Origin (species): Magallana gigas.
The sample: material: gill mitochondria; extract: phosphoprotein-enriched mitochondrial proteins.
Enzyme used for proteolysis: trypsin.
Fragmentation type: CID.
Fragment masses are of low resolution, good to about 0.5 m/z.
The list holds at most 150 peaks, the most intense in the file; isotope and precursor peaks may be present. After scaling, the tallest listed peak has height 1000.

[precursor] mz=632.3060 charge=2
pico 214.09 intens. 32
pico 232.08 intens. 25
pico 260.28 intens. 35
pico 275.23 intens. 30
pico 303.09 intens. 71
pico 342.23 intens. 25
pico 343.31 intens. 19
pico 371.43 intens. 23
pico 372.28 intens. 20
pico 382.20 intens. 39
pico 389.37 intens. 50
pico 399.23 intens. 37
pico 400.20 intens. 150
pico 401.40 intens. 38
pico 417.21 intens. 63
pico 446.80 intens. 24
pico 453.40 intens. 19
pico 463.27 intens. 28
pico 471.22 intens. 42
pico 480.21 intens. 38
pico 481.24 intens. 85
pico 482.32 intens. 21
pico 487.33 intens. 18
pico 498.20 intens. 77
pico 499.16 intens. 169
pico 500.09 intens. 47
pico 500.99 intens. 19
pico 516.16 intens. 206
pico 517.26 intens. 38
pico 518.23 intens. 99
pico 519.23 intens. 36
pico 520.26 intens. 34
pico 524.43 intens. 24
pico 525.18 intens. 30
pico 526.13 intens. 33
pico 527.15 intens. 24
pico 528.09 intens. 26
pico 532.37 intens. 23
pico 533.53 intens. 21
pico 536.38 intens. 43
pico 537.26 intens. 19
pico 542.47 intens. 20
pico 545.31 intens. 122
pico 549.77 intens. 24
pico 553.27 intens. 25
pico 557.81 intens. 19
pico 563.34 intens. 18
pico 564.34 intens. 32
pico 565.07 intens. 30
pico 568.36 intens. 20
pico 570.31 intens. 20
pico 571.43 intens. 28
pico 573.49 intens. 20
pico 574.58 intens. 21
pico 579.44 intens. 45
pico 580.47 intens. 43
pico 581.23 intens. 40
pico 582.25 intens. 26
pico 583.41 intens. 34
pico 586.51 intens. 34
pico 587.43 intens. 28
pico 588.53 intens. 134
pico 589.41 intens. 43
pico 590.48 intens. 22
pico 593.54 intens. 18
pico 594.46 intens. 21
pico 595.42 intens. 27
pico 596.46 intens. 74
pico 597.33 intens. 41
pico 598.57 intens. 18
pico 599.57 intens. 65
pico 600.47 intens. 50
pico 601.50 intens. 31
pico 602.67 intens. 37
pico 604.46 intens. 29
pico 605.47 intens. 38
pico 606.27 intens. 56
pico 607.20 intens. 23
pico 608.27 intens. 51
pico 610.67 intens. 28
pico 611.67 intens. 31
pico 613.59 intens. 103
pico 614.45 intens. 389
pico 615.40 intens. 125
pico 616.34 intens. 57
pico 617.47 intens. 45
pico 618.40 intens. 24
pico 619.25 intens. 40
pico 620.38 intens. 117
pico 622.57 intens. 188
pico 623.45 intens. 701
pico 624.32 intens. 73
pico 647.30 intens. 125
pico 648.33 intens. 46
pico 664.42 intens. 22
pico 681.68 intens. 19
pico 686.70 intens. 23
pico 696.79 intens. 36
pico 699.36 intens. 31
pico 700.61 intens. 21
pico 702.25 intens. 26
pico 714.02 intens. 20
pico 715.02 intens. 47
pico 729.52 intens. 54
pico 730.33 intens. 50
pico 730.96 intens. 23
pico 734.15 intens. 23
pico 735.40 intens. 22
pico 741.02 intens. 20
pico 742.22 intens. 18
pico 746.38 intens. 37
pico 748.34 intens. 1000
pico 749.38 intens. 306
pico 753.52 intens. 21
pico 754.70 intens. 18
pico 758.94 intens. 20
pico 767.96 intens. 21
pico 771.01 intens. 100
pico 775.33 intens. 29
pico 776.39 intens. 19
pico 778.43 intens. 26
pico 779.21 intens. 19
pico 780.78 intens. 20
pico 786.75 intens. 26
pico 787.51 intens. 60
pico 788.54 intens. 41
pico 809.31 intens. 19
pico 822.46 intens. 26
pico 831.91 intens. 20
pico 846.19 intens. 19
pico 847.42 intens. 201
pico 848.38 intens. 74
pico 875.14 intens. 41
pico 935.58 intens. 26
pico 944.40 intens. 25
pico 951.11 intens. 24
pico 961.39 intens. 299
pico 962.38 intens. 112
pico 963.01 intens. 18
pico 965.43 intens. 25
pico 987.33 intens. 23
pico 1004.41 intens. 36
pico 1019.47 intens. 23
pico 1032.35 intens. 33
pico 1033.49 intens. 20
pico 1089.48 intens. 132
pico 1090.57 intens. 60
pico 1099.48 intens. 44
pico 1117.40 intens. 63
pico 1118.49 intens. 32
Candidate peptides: {"SSGANVTEEEIK": "very high"}
Modifications: none
Monoisotopic mass: 1262.5990 Da
Bonds covered: 9 of 11
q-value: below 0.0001
Explained peaks: y4 = 518.23 | y5 = 647.30 | y6 = 748.34 | y7 = 847.42 | y8 = 961.39 | y8^2 = 481.24 | y10 = 1089.48 | y10^2 = 545.31 | b3 = 232.08 | b4 = 303.09 | b5 = 417.21 | b6 = 516.16 | b8 = 746.38 | b10 = 1004.41 | b11 = 1117.40 | y8-NH3 = 944.40 | b3-H2O = 214.09 | b5-NH3 = 400.20 | b6-H2O = 498.20 | b6-NH3 = 499.16 | b10-NH3 = 987.33 | b11-H2O = 1099.48 | parent-H2O^2 = 623.45 | b5-NH3 M+1 = 401.40 | b6-NH3 M+1 = 500.09 | b6 M+1 = 517.26 | y4 M+1 = 519.23 | y5 M+1 = 648.33 | y6 M+1 = 749.38 | y7 M+1 = 848.38 | y8 M+1 = 962.38 | y10 M+1 = 1090.57 | b11 M+1 = 1118.49